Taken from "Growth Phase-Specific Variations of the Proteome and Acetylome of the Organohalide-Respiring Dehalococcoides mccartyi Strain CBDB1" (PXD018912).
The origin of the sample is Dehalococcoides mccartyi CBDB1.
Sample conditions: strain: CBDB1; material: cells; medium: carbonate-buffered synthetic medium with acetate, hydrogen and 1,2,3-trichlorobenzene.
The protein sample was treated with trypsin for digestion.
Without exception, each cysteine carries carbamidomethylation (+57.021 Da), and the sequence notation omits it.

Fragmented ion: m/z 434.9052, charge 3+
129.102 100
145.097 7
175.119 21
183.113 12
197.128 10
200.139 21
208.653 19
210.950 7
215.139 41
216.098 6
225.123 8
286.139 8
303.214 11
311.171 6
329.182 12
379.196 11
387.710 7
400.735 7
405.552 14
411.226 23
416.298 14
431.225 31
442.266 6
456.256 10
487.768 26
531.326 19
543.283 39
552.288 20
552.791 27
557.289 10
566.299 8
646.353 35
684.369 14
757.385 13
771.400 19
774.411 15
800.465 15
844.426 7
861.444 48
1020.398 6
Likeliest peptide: AKEISQDDLKR
Estimated confidence: very strong
Close rivals: -
Elemental formula: C54H95N17O20
Precursor error: -0.1 ppm
Share of listed intensity explained: 60%
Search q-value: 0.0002
Species: Dehalococcoides mccartyi
Precursor neutral mass: 1301.694 Da
Residues the ladder does not order: none
Annotated peaks: 175.119 y1, 183.113 b2-NH3, 200.139 b2, 208.653 y3++, 216.098 int. SQ, 303.214 y2, 311.171 b3-H2O, 329.182 b3, 379.196 y6-NH3++, 387.710 y6++, 411.226 y10+++, 416.298 y3, 431.225 y7++, 442.266 b4, 487.768 y8++, 531.326 y4, 543.283 y9-H2O++, 552.288 y9++, 552.791 y9++ 13C, 646.353 y5, 757.385 y6-NH3, 774.411 y6, 861.444 y7